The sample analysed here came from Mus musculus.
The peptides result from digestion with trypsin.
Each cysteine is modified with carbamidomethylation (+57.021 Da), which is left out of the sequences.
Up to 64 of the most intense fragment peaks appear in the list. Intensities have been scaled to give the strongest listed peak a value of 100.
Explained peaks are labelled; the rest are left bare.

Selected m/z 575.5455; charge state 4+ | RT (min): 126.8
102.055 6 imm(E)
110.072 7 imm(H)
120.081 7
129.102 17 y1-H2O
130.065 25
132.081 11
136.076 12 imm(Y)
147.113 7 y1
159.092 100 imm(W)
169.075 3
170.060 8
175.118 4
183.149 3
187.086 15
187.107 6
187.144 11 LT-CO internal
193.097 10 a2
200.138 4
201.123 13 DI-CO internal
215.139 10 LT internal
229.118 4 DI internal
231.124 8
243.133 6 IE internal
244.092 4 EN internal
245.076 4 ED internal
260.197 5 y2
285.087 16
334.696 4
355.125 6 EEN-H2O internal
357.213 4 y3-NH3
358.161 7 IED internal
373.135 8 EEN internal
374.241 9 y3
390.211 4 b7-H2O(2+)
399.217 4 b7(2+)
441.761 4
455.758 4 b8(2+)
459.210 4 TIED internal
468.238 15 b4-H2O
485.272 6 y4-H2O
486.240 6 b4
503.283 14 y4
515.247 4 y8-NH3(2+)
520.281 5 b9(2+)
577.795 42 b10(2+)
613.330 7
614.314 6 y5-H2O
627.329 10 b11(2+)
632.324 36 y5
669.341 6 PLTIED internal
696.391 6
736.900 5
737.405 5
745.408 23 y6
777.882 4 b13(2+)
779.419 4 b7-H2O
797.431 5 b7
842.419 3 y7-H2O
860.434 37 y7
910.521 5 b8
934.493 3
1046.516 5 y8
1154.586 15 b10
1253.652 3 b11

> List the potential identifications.
#1 GYKHPLTIEDVWDIEENLK [0.99]

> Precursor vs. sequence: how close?
Referenced to the computed m/z of 575.5456, the error is -0.1 ppm.

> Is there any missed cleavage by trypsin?
1, after K3.